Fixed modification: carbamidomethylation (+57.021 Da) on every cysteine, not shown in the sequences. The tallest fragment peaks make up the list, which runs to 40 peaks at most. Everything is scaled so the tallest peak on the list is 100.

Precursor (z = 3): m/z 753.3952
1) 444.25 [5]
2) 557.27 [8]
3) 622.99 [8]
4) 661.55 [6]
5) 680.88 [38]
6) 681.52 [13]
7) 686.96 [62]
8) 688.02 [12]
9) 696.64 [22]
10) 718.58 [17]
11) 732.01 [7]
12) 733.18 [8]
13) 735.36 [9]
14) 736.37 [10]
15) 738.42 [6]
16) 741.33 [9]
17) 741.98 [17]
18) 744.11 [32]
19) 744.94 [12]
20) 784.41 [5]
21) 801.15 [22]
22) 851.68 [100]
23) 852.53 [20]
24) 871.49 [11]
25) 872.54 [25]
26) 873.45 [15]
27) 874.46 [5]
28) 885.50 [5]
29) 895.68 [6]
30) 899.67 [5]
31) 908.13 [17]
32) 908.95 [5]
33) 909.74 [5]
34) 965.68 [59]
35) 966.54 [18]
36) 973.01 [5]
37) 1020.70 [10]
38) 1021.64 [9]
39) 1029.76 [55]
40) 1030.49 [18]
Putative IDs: {"AEQDITNLEGTVNRLETQVK": "probable, 90%"}
Modifications: none
Elemental formula: C94H160N28O36
Precursor mass error: +3.9 ppm
Bonds covered: 8 of 19
Order not fixed by the main ion series: A1-E2, G10-K20
Marked peaks: 851.68 (y15 2+), 686.96 (y18 3+), 965.68 (y17 2+), 1029.76 (y18 2+), 744.11 (y13 2+), 801.15 (y14 2+), 908.13 (y16 2+), 1020.70 (y18-H2O 2+), 622.99 (y11 2+), 557.27 (b5), 885.50 (b8), 444.25 (b4)

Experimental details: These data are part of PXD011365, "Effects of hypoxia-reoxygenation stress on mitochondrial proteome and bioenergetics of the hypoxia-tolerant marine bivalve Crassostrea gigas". Material from Magallana gigas was analysed. Sample details: material: gill mitochondria; extract: phosphoprotein-enriched mitochondrial proteins. Proteolysis was carried out with trypsin. Low-resolution MS/MS; allow 0.5 m/z on fragment masses.